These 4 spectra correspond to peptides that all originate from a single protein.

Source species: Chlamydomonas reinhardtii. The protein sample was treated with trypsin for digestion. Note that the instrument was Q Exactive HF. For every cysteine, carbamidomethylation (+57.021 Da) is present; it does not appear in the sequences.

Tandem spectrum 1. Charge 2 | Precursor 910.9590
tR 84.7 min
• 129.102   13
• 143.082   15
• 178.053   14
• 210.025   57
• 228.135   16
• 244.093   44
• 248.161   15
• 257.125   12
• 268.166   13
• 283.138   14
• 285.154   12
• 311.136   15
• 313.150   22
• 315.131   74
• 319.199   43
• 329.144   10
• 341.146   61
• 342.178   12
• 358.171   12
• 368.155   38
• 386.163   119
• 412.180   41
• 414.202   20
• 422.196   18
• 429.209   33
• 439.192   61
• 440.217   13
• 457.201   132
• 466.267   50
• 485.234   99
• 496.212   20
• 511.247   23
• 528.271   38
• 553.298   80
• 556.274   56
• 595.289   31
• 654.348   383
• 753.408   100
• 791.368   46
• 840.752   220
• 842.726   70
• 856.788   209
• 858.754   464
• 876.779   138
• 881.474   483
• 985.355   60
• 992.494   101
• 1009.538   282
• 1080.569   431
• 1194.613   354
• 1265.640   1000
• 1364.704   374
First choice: AAADGAVANAQGAVTSFATK (secure)
Explained peaks:
248.161 y2
319.199 y3
466.267 y4
553.298 y5
654.348 y6
753.408 y7
881.474 y9
1009.538 y10
1080.569 y11
1194.613 y12
1265.640 y13
1364.704 y14
143.082 b2
329.144 b4
386.163 b5
457.201 b6
556.274 b7
129.102 y1-H2O
992.494 y10-NH3
311.136 b4-H2O
368.155 b5-H2O
439.192 b6-H2O
358.171 a5
429.209 a6
228.135 GAV internal
244.093 ADG internal
257.125 ANA internal
285.154 VAN internal
315.131 AADG internal

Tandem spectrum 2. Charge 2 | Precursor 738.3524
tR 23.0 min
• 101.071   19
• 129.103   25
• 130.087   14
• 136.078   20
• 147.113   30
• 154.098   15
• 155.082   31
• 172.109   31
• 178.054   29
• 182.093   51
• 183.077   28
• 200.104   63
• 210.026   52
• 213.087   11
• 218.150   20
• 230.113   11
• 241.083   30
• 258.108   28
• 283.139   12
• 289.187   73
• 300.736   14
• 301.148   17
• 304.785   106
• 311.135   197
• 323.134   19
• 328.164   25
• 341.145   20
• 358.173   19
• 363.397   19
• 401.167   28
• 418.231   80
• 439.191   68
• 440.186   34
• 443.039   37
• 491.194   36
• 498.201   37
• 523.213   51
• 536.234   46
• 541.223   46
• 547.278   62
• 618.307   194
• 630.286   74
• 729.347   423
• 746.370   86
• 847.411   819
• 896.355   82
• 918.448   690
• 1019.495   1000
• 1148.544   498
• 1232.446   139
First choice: QAQETATQAEEAAK (secure)
Explained peaks:
147.113 y1
218.150 y2
289.187 y3
418.231 y4
547.278 y5
618.307 y6
746.370 y7
847.411 y8
918.448 y9
1019.495 y10
1148.544 y11
200.104 b2
328.164 b3
129.103 y1-H2O
130.087 y1-NH3
630.286 y12-NH3²⁺
182.093 b2-H2O
183.077 b2-NH3
311.135 b3-NH3
439.191 b4-H2O
440.186 b4-NH3
541.223 b5-NH3
101.071 a1
172.109 a2
729.347 parent-H2O²⁺
230.113 TQ internal
258.108 QE internal
401.167 AEEA internal

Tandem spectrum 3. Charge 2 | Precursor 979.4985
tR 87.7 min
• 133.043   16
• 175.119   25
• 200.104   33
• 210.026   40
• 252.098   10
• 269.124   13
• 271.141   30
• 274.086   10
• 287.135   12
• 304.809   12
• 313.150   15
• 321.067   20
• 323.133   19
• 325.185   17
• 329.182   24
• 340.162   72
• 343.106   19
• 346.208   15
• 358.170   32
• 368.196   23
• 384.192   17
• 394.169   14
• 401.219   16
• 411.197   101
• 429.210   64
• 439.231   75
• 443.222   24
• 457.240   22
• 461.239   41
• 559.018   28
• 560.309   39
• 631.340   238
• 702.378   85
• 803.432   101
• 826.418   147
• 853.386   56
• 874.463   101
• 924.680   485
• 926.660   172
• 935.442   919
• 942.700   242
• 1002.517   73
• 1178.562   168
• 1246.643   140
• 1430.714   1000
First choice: GAAASAVGQATAQATAAVDQAK (secure)
Explained peaks:
346.208 y3
461.239 y4
560.309 y5
631.340 y6
702.378 y7
803.432 y8
874.463 y9
1002.517 y10
1430.714 y15
200.104 b3
271.141 b4
358.170 b5
429.210 b6
329.182 y3-NH3
443.222 y4-H2O
340.162 b5-H2O
411.197 b6-H2O

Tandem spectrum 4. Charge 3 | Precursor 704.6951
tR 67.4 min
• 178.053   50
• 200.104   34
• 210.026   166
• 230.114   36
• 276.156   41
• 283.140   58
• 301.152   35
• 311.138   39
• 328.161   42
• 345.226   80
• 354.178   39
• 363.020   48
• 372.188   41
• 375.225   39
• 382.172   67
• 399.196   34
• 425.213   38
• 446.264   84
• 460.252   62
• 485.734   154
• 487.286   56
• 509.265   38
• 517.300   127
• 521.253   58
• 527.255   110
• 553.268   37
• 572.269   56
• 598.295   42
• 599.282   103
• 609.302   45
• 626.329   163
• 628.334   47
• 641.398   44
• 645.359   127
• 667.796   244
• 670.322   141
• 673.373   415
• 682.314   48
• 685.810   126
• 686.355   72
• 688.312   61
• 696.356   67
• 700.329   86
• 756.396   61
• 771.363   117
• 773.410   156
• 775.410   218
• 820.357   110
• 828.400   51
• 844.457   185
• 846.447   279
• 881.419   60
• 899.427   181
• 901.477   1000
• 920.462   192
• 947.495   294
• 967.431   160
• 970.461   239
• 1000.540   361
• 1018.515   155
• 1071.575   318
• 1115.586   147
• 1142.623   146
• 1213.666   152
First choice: AASAAAEQAQAAAVGAQQAAVEK (secure)
Explained peaks:
276.156 y2
375.225 y3
446.264 y4
517.300 y5
645.359 y6
773.410 y7
844.457 y8
901.477 y9
1000.540 y10
1071.575 y11
1142.623 y12
1213.666 y13
230.114 b3
301.152 b4
372.188 b5
572.269 b7
700.329 b8
771.363 b9
899.427 b10
970.461 b11
628.334 y6-NH3
756.396 y7-NH3
283.140 b4-H2O
354.178 b5-H2O
425.213 b6-H2O
682.314 b8-H2O
881.419 b10-H2O
200.104 QA internal
328.161 QAQ internal
399.196 QAQA internal

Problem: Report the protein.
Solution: ADP-ribosylglycohydrolase (CHLRE_11g477950v5, A0A2K3D8I0).

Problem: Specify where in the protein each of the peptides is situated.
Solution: AASAAAEQAQAAAVGAQQAAVEK (575-597), AAADGAVANAQGAVTSFATK (661-680), QAQETATQAEEAAK (742-755), GAAASAVGQATAQATAAVDQAK (883-904).

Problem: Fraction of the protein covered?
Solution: 79 out of 1011 residues (8%).